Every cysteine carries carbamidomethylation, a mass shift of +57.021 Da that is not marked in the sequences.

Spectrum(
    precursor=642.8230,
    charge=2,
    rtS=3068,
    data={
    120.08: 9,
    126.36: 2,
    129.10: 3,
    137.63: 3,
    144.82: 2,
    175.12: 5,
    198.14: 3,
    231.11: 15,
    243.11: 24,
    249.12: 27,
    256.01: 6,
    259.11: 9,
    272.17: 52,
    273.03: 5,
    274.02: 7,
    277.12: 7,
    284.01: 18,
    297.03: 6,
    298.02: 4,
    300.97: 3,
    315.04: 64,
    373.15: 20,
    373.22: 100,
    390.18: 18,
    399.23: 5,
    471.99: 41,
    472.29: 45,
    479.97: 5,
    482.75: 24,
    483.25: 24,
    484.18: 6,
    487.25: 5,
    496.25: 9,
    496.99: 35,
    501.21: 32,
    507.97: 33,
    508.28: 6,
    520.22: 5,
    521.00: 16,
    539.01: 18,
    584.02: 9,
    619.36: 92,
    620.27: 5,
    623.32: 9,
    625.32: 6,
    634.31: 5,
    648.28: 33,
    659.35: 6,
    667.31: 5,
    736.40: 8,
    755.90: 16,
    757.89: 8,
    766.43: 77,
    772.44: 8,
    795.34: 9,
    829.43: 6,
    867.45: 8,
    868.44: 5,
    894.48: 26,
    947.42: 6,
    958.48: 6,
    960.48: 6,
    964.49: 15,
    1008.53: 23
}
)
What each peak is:
- immonium F, 120.08
- y1, 175.12
- int. NQ, 243.11
- a2, 249.12
- b2-H2O, 259.11
- y2, 272.17
- b2, 277.12
- b3-H2O, 373.15
- y3, 373.22
- int. FNQ, 390.18
- y4, 472.29
- y8-NH3(2+), 496.25
- b4-H2O, 501.21
- y5, 619.36
- prec-NH3(2+), 634.31
- b5-H2O, 648.28
- y6, 766.43
- y7, 894.48
- y8, 1008.53
What it could be: {"EFNQFFVTPR": "near certain"}
PTMs: none
Molecular formula: C61H85N15O16
Error: +1.2 ppm
Taxon: Homo sapiens
Precursor neutral mass: 1283.631 Da
Order not fixed by the main ion series: E1-F2

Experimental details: Species sampled: Homo sapiens. Note that fragmentation was by HCD.